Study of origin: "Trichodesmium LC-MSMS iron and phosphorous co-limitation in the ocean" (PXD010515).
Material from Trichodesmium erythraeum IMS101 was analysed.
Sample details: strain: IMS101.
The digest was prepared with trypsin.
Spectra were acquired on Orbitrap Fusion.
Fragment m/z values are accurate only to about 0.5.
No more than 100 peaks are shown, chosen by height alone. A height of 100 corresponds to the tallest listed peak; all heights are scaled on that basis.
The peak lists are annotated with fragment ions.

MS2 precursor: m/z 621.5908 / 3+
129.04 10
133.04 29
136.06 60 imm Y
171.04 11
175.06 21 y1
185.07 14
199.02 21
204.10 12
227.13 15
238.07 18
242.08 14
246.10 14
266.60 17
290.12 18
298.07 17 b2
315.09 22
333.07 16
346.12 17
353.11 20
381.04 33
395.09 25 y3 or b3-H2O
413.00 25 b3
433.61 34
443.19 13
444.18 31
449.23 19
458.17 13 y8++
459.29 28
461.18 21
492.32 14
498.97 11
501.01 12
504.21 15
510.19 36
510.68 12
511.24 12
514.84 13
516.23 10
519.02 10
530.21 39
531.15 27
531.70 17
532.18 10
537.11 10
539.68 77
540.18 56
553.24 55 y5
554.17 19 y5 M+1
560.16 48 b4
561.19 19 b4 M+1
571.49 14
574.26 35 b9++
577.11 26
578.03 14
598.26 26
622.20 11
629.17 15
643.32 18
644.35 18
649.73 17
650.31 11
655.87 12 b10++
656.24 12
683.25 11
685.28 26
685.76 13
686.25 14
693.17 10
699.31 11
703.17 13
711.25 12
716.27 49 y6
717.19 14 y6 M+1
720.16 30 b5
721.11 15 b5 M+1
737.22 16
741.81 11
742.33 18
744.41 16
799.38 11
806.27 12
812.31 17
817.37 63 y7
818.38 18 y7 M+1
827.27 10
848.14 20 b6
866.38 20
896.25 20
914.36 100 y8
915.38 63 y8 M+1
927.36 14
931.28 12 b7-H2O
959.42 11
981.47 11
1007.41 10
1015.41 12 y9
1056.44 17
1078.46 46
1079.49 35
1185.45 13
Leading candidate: HC[Carbamidomethyl]DFC[Carbamidomethyl]QTPTYGTGYR
ID confidence: 99%
PTMs: carbamidomethylation on C2 and carbamidomethylation on C5
Error: -0.3 ppm
Share of listed intensity explained: 34%
Bonds covered: 10 of 14
Protein match: Radical SAM (Tery_4389, Q10WJ6)
Protein's organism: Trichodesmium erythraeum